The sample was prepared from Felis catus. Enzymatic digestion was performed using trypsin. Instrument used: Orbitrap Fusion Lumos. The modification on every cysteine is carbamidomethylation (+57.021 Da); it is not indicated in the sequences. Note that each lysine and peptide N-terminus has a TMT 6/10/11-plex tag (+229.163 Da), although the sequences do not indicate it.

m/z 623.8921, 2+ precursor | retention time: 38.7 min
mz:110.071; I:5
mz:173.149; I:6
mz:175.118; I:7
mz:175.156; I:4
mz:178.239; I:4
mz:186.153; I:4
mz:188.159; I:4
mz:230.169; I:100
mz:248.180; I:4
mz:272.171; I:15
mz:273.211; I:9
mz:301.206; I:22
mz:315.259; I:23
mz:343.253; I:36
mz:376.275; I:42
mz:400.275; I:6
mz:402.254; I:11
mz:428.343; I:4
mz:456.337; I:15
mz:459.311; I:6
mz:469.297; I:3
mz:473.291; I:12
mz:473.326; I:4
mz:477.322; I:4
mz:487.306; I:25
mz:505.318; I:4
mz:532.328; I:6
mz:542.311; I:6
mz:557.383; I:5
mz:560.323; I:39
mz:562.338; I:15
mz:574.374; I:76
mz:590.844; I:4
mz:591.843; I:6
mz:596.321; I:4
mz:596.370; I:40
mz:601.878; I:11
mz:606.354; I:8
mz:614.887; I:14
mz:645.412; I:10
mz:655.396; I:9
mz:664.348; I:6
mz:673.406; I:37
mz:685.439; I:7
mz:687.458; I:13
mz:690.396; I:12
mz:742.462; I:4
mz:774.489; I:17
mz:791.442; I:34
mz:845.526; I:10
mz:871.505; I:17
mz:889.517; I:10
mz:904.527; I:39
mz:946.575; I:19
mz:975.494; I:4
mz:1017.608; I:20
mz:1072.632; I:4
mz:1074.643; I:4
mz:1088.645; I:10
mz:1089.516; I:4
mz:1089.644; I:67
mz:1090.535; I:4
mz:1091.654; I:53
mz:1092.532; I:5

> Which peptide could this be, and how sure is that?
{"IITQGEK": "98%"}

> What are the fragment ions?
mz,ion
230.17,cleaved tag
376.28,y1
904.53,y6
343.25,b1
791.44,y5
487.31,y2-H2O
315.26,a1
871.51,b6
562.34,y3
456.34,b2
614.89,parent-H2O 2+
690.40,y4
685.44,b4
557.38,b3
428.34,a2
742.46,b5
505.32,y2

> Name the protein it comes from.
cAMP-dependent protein kinase type II-alpha regulatory subunit (PRKAR2A, A0ABI8AAM4), residues 285 to 291 (shared; other genes: 1).

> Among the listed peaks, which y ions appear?
y1, y2, y3, y4, y5 and y6.